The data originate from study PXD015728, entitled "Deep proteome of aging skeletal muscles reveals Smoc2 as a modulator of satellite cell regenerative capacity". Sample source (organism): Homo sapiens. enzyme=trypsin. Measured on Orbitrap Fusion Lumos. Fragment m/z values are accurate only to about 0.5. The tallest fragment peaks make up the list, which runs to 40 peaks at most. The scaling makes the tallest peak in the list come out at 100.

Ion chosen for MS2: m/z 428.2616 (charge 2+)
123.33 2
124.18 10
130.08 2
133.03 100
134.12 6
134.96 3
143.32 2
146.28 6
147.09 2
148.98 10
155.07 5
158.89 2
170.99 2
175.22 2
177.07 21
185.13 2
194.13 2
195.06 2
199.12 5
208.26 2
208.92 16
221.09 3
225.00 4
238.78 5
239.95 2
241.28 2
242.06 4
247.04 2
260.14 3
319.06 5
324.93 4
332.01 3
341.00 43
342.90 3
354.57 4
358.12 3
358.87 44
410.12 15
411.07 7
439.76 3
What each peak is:
y3	358.87
b3	341.00
y1	175.22
Call: [Acetyl]-GKLRPSR
ID confidence: 0.65